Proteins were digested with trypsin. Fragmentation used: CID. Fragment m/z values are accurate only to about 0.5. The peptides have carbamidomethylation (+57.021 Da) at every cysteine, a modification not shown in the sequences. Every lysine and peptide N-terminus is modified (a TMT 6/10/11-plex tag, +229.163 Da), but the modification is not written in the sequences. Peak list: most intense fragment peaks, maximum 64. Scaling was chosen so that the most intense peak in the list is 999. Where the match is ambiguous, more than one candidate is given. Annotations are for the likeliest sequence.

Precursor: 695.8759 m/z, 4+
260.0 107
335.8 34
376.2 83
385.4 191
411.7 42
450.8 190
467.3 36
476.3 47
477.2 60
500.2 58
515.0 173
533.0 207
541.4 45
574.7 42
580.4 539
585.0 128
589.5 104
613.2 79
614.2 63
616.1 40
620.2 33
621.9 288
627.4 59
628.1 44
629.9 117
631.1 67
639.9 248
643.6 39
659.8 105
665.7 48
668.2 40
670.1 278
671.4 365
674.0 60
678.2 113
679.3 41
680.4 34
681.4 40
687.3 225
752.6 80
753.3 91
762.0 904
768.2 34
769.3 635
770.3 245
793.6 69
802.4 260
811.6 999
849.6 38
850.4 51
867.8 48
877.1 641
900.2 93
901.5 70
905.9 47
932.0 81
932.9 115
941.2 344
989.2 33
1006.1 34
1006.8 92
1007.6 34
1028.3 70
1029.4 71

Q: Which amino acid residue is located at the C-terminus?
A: K, lysine.

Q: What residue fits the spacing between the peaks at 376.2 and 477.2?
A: The residue matching the gap of 101.0 is threonine (T), residue mass 101.0.

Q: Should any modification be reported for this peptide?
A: None.

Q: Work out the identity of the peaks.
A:
| m/z | ion |
|---|---|
| 376.2 | y1 |
| 450.8 | b7^2 |
| 477.2 | y2 |
| 500.2 | b3 |
| 585.0 | y13^3 |
| 589.5 | y8^2 |
| 613.2 | b4 |
| 629.9 | b10^2 |
| 639.9 | y9^2 |
| 668.2 | y4-NH3 |
| 670.1 | b5 |
| 671.4 | y15^3 |
| 752.6 | y11-H2O^2 |
| 762.0 | y11^2 |
| 769.3 | b6 |
| 770.3 | b6 M+1 |
| 811.6 | y12^2 |
| 877.1 | y13^2 |
| 900.2 | b7 |
| 932.0 | y14-H2O^2 |
| 941.2 | y14^2 |
| 1006.8 | y15^2 |
| 1028.3 | b8 |

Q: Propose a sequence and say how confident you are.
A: QAALGVMQMVEDTLIEHAHTK (0.99)

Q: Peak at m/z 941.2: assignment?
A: Peak m/z 941.2 -> y14^2: the last 14 residues (QMVEDTLIEHAHTK), charge 2+.

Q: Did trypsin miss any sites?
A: Missed cleavages: none.

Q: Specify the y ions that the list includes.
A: y1, y2, y8, y9, y11, y12, y13, y14 and y15.